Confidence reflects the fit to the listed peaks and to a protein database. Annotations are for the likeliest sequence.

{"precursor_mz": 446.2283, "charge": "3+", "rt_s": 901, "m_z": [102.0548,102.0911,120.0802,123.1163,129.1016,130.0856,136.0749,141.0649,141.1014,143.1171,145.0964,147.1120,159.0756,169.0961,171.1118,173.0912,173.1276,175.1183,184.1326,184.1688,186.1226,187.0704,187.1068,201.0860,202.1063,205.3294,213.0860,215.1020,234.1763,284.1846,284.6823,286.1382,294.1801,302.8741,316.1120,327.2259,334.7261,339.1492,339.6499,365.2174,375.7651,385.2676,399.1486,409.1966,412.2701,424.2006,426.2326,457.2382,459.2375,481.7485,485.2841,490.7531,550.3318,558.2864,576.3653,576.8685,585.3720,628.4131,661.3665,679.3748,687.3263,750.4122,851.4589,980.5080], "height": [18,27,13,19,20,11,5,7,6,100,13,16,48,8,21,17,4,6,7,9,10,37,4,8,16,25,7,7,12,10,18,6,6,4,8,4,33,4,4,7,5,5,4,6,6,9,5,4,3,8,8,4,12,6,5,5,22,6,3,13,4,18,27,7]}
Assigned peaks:
  147.1120 y1
  294.1801 y2
  365.2174 y3
  550.3318 y4
  679.3748 y5
  750.4122 y6
  851.4589 y7
  426.2326 y7^2
  980.5080 y8
  490.7531 y8^2
  171.1118 b2
  286.1382 b3
  129.1016 y1-18
  130.0856 y1-17
  661.3665 y5-18
  481.7485 y8-18^2
  143.1171 a2
  316.1120 internal-DAE
  457.2382 internal-AEK(+57.02)A
  102.0548 imm(E)
  120.0802 imm(F)
Likeliest peptide: AVDAETAEK(+57.02)AFK
Confidence: 90%
Chemical formula: C58H93N15O21 | Precursor mass error: -3.0 ppm | Explained intensity: 41% | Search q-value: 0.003 | Source protein: Immunoglobulin G-binding protein G (spg, P06654) | Protein positions: 316-327 | Residues the ladder does not order: A1-V2

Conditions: Biological source: Mus musculus. Sample details: genotype: wild type; treatment: anti-DBT antibody pull-down. Protein digestion was performed with trypsin. Peptides were fragmented with HCD and the spectra were recorded on Q Exactive.